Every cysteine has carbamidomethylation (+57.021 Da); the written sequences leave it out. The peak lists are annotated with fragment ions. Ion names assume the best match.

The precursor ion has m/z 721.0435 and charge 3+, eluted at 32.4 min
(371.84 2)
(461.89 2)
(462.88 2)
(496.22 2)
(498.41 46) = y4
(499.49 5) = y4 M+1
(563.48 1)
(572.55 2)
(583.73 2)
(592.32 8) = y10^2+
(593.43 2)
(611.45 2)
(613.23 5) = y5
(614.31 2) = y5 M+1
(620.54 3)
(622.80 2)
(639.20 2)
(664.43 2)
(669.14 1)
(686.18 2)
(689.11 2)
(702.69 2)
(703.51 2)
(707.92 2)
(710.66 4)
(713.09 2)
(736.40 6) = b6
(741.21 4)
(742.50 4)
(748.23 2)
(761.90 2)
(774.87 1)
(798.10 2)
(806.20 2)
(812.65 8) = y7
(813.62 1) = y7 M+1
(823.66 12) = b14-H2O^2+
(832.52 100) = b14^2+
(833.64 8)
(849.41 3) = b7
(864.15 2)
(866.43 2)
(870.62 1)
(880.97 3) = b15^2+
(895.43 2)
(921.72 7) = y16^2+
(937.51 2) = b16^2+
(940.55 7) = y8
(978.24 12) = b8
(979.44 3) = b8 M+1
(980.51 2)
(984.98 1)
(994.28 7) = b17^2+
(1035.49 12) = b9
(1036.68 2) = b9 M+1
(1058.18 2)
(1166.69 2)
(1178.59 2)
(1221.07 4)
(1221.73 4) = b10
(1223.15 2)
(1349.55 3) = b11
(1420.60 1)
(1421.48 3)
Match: YRDTAELEGWQAKDPLIR
Posterior probability: 99%
Error: +5.7 ppm | Explained intensity: 73% | Bonds covered: 12 of 17 | Species: Trichococcus patagoniensis

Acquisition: Sample: Trichococcus patagoniensis. The peptides come from proteins digested with trypsin. Spectra from LTQ Orbitrap, fragmentation method CID. Fragment m/z values are accurate only to about 0.5.